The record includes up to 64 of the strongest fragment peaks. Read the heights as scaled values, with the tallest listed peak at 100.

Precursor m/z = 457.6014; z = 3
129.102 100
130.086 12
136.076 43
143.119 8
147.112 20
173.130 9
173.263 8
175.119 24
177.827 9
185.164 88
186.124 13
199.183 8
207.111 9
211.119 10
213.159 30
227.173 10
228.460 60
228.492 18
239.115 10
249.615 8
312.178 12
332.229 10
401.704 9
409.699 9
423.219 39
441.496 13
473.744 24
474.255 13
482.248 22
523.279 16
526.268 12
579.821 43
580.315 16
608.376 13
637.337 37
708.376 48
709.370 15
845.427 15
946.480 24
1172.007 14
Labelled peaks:
mz,ion
147.11,y1
637.34,y5
708.38,y6
845.43,y7
423.22,y7++
946.48,y8
473.74,y8++
523.28,y9++
579.82,y10++
213.16,b2
129.10,y1-H2O
130.09,y1-NH3
185.16,a2
211.12,internal-TH-CO
227.17,internal-II
239.12,internal-TH
136.08,immonium Y
Putative peptide: VIIVTHAYGNRK
Match confidence: secure
Alternatives: n/a
PTMs: none; Molecular formula: C62H103N19O16; Calculated mass: 1369.7830 Da; Matched intensity: 63%; Cleavages seen: 7 of 11; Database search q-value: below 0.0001; Source protein: Phosphatidylinositol N-acetylglucosaminyltransferase subunit A (PIGA, P37287); Neutral mass: 1369.782 Da; Order taken from the database: V1-I2, Y8-R11

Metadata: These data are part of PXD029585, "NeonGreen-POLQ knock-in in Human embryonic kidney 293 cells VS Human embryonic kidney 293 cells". The sample analysed here came from Homo sapiens. The sample: strain: HEK-293T; material: nuclear extract; extract: mNeonGreen-Trap immunoprecipitation. Protein cleavage by trypsin. Instrument: Orbitrap Exploris 480, HCD.